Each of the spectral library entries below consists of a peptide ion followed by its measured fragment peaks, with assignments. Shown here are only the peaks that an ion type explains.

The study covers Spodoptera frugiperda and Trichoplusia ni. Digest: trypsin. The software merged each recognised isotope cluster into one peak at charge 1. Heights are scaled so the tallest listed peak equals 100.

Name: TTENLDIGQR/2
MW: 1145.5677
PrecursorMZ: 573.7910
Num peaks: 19
175.106 26 a2
185.093 22 b2-H2O
203.103 23 b2
303.178 3 y2
314.134 12 b3-H2O
343.172 5 y3-NH3
345.141 3 internal-TEN
360.199 36 y3
429.165 3 b4-NH3
446.189 4 b4
473.284 55 y4
559.273 4 b5
588.311 76 y5
701.395 34 y6
798.407 8 y7-NH3
815.438 77 y7
926.463 24 y8-H2O
944.480 100 y8
1045.532 6 y9
Reliability: 0.99

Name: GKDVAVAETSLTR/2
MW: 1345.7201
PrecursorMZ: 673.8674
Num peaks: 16
175.120 5 y1
186.123 16 b2
201.123 13 internal-SL
242.150 15 internal-AVA
283.139 4 b3-H2O
301.150 21 b3
400.220 7 b4
471.257 7 b5
570.327 4 b6
577.325 6 y5
706.372 6 y6
777.411 67 y7
876.477 60 y8
947.517 100 y9
1046.579 30 y10
1161.616 33 y11
Reliability: 0.99

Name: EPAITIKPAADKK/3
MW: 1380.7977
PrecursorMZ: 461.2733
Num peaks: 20
129.102 83 y1-H2O
130.086 8 y1-NH3
147.113 16 y1
209.092 33 b2-H2O
240.132 3 internal-PAA
275.208 31 y2
286.176 9 internal-AIT
315.184 3 y6^2
355.163 13 internal-PAAD
443.263 10 y4-H2O
483.258 26 internal-PAADK
494.263 5 b5-H2O
532.313 10 y5
542.841 5 y10^2
611.352 10 y6-H2O
629.362 100 y6
757.457 47 y7
870.547 4 y8
971.587 54 y9
1155.711 19 y11
Reliability: 0.99

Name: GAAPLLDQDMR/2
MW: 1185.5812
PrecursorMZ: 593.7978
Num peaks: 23
129.066 11 b2
141.102 1 internal-AP-CO
169.097 3 internal-AP
175.119 3 y1
183.150 23 internal-PL-CO
200.103 6 b3
211.144 16 internal-PL
227.175 1 internal-LL
282.182 1 internal-APL
297.157 2 b4
306.160 32 y2
324.228 4 internal-PLL
410.239 3 b5
421.188 3 y3
439.255 4 internal-PLLD
529.771 2 y9^2
549.243 14 y4
664.271 32 y5
682.336 6 internal-PLLDQD
777.356 64 y6
890.441 38 y7
987.493 100 y8
1058.520 1 y9
Reliability: 0.99

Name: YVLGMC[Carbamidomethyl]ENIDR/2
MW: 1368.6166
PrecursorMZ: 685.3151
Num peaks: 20
133.043 1 Imm-C(cam)
136.076 41 Imm-Y
171.113 1 internal-LG
175.119 16 y1
235.145 56 a2
263.139 26 b2
290.147 3 y2
302.154 1 internal-LGM
403.231 1 y3
404.125 1 internal-C[Carbamidomethyl]EN
469.194 2 y7^2
517.271 7 y4
554.246 2 y9^2
629.286 1 y5-NH3
646.315 9 y5
806.345 30 y6
937.385 19 y7
994.409 94 y8
1090.458 1 y9-NH3
1107.493 100 y9
Reliability: 0.99